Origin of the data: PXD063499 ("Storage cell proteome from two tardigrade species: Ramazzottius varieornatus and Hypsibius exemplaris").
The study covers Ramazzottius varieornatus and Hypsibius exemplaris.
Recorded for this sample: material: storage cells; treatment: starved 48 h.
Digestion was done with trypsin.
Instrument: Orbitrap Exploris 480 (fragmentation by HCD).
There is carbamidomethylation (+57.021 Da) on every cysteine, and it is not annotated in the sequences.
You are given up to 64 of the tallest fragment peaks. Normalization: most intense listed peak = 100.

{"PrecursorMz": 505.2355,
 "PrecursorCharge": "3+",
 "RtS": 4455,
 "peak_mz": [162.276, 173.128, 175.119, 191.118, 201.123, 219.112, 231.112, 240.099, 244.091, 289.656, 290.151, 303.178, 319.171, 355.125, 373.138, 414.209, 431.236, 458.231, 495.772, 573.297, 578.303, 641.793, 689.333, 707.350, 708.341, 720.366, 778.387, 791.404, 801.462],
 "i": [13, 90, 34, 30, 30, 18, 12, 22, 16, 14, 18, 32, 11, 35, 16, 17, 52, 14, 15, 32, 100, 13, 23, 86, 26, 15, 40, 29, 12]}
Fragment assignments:
- 578.303: y4
- 173.128: a2
- 707.350: y5
- 431.236: y3
- 778.387: y6
- 355.125: internal EQD-H2O
- 175.119: y1
- 303.178: y2
- 201.123: b2
- 689.333: y5-H2O
- 414.209: y3-NH3
- 373.138: internal EQD
- 244.091: internal QD
- 289.656: y4++
Candidate: SLEQDYAEFQQR (prob. 99%)
Modified residues: none
Protein's organism: Ramazzottius varieornatus
Stretches of unproven order: S1-L2, E3-Y6